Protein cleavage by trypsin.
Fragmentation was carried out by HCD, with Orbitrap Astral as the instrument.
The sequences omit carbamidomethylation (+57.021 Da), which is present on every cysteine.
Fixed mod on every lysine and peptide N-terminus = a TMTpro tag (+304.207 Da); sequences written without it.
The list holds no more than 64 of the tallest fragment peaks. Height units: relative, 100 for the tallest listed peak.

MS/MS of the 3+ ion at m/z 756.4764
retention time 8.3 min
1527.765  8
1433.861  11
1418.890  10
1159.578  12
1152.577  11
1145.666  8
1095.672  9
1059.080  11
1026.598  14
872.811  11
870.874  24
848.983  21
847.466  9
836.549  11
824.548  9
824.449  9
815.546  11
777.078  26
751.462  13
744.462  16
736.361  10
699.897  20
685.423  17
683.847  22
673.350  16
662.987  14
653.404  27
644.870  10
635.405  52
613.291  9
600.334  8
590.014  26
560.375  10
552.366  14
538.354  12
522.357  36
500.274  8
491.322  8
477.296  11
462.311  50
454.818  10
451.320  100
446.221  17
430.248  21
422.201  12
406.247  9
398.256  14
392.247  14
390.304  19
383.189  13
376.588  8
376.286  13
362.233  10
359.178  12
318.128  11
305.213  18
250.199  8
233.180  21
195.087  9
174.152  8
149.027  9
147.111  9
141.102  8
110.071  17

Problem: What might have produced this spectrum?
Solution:
* SKVPVEGLTIPSK (confidence 0.99)

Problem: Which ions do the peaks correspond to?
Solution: y(1) = 451.32; y(2) = 538.35; y(3) = 635.41; b(1) = 392.25; b(2) = 824.55; b(3)^2+ = 462.31; b(5)^2+ = 560.38; b(7)^2+ = 653.40; b(8) = 1418.89; b(9)-H2O^2+ = 751.46; cleaved tag = 305.21

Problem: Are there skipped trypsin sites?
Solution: 1 altogether: after K2.

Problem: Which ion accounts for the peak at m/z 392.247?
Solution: At m/z 392.247: b(1), corresponding to the first residue (S), charge 1+.

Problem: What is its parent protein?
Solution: BTB/POZ domain-containing protein 8 (BTBD8, Q5XKL5), residues 1166 to 1178.

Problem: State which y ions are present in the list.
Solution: y1, y2 and y3.